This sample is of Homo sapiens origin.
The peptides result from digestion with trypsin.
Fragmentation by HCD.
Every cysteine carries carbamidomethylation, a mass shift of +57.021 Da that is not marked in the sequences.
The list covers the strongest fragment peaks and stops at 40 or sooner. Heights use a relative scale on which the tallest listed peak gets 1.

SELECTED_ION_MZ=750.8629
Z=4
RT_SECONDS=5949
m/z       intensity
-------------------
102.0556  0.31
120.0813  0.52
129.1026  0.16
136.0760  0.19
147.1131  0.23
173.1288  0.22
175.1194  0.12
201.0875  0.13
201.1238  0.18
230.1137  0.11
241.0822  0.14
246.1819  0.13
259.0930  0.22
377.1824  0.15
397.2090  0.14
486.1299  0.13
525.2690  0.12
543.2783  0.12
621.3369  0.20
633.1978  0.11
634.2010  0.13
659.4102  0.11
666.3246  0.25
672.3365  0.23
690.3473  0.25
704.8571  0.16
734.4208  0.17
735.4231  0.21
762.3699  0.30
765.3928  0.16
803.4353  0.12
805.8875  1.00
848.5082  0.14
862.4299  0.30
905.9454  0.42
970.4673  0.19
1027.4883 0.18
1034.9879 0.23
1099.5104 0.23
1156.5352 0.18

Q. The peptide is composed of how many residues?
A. It contains 27 residues.

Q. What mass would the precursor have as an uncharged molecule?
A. The calculation (m/z − 1.00728) × 4 returns 2999.422 Da.

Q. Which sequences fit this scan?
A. EALTQFIEEESLSDYDRDAEASLAAVK, very strong, 99%

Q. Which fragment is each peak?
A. y15^2 805.8875; F immonium 120.0813; y17^2 905.9454; a1 102.0556; y14^2 762.3699; y16^2 862.4299; b6 690.3473; y1 147.1131; y19^2 1034.9879; y20^2 1099.5104; b6-H2O 672.3365; int EE 259.0930; int SL-CO 173.1288; Y immonium 136.0760; y18^2 970.4673; int SL 201.1238; y1-H2O 129.1026; y13^2 704.8571; int TQF 377.1824; int EE-H2O 241.0822; b4-H2O 397.2090; y2 246.1819; b2 201.0875; b5 543.2783; b7 803.4353; b5-H2O 525.2690; int TQ 230.1137; y7 659.4102

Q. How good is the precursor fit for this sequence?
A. Compared with the calculated m/z (750.8635), the error amounts to -0.8 ppm.

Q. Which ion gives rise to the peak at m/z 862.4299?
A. Assignment for m/z 862.4299: y16^2, i.e. the last 16 residues (LSDYDRDAEASLAAVK), charge 2+.

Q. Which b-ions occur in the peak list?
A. b2, b5, b6 and b7.

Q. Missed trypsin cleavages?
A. The number of missed sites is 1: after R17.